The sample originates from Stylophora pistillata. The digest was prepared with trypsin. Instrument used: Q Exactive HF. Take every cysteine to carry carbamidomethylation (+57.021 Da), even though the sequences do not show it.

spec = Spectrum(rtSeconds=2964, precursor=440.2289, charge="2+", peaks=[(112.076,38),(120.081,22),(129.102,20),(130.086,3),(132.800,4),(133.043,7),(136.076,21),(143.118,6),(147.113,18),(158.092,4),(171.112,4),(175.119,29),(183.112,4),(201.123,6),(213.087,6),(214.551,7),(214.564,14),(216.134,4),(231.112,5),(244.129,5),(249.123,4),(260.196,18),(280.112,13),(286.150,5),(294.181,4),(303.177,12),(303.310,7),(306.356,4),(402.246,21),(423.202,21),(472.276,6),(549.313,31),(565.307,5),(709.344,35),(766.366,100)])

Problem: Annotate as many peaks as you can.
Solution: 175.119: y1, 303.177: y2, 402.246: y3, 549.313: y4, 709.344: y5, 766.366: y6, 171.112: b2, 158.092: y1-NH3, 286.150: y2-NH3, 143.118: a2, 120.081: imm(F), 133.043: imm(C(cam))

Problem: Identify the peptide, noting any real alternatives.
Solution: IGCFVQR
Assignment confidence: confident
Runners-up: nothing close

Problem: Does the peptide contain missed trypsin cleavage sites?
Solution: No site was missed.

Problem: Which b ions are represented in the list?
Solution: b2.

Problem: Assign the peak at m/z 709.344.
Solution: m/z 709.344 = y5; the last 5 residues (CFVQR), charge 1+.